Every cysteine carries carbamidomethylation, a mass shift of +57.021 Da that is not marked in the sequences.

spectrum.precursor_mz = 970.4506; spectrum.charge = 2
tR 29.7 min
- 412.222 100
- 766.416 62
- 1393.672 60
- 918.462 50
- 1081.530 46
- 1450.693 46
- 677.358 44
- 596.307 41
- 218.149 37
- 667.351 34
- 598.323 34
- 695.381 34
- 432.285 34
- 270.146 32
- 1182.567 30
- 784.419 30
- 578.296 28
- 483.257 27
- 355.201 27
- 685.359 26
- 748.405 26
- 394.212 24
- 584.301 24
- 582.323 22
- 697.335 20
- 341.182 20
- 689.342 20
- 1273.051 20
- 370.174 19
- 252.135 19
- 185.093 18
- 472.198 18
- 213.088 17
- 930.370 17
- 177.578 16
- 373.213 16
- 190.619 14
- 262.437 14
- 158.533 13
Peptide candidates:
1) ETTGTGPNTYNENETIAK (prob. 0.90)
Chemical formula: C80H126N22O34
Precursor error: +3.1 ppm
Bond coverage: 7 of 17
Measured neutral mass: 1938.887 Da
Annotated peaks: 213.088 -> b2-H2O; 218.149 -> y2; 370.174 -> TGPN internal; 432.285 -> y4; 472.198 -> b5-H2O; 697.335 -> y12++; 918.462 -> y8; 1081.530 -> y9; 1182.567 -> y10; 1393.672 -> y12; 1450.693 -> y13

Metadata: The enzyme used for digestion was trypsin. Acquisition was done on Orbitrap Fusion Lumos.